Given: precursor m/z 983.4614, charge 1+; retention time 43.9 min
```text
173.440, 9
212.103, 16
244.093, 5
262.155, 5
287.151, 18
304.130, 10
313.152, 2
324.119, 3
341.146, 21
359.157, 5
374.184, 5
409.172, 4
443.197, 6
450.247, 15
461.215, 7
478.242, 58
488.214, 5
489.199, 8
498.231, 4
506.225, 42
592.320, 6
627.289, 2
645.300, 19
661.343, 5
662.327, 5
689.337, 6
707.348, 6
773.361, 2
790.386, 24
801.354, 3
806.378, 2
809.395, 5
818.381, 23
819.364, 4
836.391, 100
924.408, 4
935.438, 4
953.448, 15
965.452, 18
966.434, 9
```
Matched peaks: 409.17 y3 +NEF; 506.23 y4 +P; 662.33 y5 +R; 809.40 y6 +F; 478.24 b4; 689.34 b6 +PN; 818.38 b7 +E; 488.21 y4-H2O; 489.20 y4-NH3; 645.30 y5-NH3; 461.22 b4-NH3; 801.35 b7-NH3; 450.25 a4; 661.34 a6; 790.39 a7; 965.45 precursor-H2O; 966.43 precursor-NH3; 212.10 int PN; 244.09 int NE; 341.15 int PNE
Match: SSFRPNEF
Confidence in the match: 99%
Also possible: none close
Share of listed intensity explained: 58%; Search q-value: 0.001; Protein match: Breast cancer anti-estrogen resistance protein 3 (BCAR3, O75815); Protein positions: 513-520; Precursor neutral mass: 982.454 Da

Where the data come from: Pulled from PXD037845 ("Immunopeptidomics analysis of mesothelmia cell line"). Species sampled: Homo sapiens. The experiment did not involve protease digestion of the sample. Instrument for these spectra: Orbitrap Fusion.